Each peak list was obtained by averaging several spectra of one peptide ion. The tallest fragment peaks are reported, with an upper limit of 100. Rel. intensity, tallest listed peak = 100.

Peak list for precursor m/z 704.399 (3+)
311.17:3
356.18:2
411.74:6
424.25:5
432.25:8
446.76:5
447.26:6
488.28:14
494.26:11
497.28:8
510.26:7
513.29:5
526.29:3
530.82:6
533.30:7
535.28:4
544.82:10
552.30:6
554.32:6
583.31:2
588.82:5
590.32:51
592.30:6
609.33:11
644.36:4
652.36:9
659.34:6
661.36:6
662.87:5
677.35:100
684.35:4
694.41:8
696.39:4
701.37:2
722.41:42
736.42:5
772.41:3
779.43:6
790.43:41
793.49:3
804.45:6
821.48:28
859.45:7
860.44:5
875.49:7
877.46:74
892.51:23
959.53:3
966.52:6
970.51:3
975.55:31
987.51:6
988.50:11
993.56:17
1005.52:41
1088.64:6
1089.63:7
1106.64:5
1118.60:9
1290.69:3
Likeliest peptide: PVINQGLVATLQSLSGTGSLR
Chance of being right: 99%
Mods: none; Elemental formula: C91H159N27O30; Intensity explained: 79%; Cleavages seen: 14 of 20; Order not fixed by the main ion series: P1-N4, G18-R21
Identified fragments:
356.18	int(INQ)
424.25	b4
432.25	y4
494.26	y10-H2O²⁺
533.30	y5
535.28	b5-NH3
552.30	b5
590.32	y6
592.30	b6-NH3
609.33	b6
659.34	y7-H2O
677.35	y7
694.41	a7
722.41	b7
790.43	y8
793.49	a8
804.45	b8-NH3
821.48	b8
859.45	y9-H2O
860.44	y9-H2O iso1
875.49	b9-NH3
877.46	y9
892.51	b9
975.55	b10-H2O
987.51	y10-H2O
993.56	b10
1005.52	y10
1088.64	b11-H2O
1089.63	b11-H2O iso1
1106.64	b11
1118.60	y11
1290.69	y13

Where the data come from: Species sampled: Zea mays. Dissociation method: CID.